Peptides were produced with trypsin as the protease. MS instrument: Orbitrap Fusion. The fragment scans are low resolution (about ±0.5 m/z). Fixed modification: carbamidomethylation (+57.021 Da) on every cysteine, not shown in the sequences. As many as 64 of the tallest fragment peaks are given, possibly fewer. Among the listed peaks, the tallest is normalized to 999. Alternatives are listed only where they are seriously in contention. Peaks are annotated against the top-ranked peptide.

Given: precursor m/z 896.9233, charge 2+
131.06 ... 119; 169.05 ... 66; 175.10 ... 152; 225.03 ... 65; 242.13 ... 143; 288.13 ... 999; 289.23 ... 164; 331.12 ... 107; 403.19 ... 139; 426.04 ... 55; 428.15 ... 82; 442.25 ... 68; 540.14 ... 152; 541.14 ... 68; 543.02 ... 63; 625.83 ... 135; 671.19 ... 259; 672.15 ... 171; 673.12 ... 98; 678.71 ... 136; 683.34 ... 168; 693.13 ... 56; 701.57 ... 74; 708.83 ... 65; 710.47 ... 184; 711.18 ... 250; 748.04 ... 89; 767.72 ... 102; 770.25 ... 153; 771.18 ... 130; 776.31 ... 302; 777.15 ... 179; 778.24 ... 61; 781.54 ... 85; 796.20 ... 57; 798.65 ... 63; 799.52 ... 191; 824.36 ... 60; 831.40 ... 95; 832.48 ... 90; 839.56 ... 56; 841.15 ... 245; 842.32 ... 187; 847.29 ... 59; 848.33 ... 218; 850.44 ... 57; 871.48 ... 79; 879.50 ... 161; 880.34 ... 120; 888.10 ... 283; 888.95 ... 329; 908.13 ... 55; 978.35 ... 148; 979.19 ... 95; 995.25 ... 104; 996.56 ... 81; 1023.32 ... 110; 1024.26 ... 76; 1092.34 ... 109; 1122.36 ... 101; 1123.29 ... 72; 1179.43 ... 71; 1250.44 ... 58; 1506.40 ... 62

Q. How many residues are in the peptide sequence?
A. Length: 16 residues.

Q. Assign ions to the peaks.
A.
  175.10 y1 +R
  288.13 y2 +L
  403.19 y3 +D
  540.14 y4 +H
  671.19 y5 +M
  770.25 y6 +V
  841.15 y7 +A
  978.35 y8 +H
  1092.34 y9 +N
  1179.43 y10 +S
  1250.44 y11 +A
  625.83 y11 2+
  748.04 y13 2+ +ED
  776.31 y14 2+ +G
  242.13 b2 +LQ
  428.15 b4 +GE
  543.02 b5 +D
  1023.32 b10
  1122.36 b11 +V
  824.36 y7-NH3
  831.40 y15-H2O 2+
  225.03 b2-NH3
  683.34 y12 2+ or b7-H2O
  888.10 parent-H2O 2+
  541.14 y4 iso1
  979.19 y8 iso1
  1024.26 b10 iso1
  1123.29 b11 iso1

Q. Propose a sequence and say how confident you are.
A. LQGEDASNHAVMHDLR (secure)

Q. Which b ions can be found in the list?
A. b2, b4, b5, b10 and b11.

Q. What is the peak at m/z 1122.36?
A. The m/z 1122.36 peak is b11, meaning the first 11 residues (LQGEDASNHAV), charge 1+.

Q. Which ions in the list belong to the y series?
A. y1, y2, y3, y4, y5, y6, y7, y8, y9, y10, y11, y13 and y14.

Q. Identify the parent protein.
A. Nuclear nucleic acid-binding protein C1D (Rrp47, Q9VXL4, Drosophila melanogaster), residues 84 to 99.